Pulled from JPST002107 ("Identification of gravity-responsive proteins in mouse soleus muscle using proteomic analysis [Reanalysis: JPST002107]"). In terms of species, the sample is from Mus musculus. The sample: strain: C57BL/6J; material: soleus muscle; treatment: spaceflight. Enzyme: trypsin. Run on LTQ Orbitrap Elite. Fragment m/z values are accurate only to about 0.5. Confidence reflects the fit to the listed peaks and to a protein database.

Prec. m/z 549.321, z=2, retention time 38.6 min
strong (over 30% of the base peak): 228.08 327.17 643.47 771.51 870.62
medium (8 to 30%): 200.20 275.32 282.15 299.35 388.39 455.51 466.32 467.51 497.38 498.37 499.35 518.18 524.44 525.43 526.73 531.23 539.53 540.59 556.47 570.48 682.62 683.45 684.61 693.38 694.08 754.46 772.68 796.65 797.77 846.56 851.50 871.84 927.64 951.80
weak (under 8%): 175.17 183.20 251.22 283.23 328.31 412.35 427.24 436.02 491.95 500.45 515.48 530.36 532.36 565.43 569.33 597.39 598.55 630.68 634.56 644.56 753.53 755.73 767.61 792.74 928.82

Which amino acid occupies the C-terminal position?
K (lysine).

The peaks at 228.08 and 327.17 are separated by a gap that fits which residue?
The gap comes to 99.09. The residue that fits is valine (V), residue mass 99.07.

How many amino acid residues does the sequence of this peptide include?
It has 10 residues.

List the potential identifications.
[Carbamidomethyl]-LGVQSPALQK (85%)

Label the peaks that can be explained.
275.32 y2 +QK
388.39 y3 +L
556.47 y5 +PA
643.47 y6 +S
771.51 y7 +Q
870.62 y8 +V
436.02 y8^2+
927.64 y9 +G
228.08 b2 +[Carbamidomethyl]-LG
327.17 b3 +V
753.53 y7-18
754.46 y7-17
524.44 b5-18
693.38 b7-17
200.20 a2
299.35 a3
455.51 b4 or y9-18^2+
540.59 precursor-18^2+
644.56 y6 13C
772.68 y7 13C
928.82 y9 13C

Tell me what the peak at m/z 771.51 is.
m/z 771.51 is y7: the last 7 residues (QSPALQK), charge 1+.

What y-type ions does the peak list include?
y2, y3, y5, y6, y7, y8 and y9.

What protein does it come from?
Ankyrin repeat domain-containing protein 2 (Ankrd2, Q9WV06), residues 48 to 57.

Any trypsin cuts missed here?
Missed sites: 0.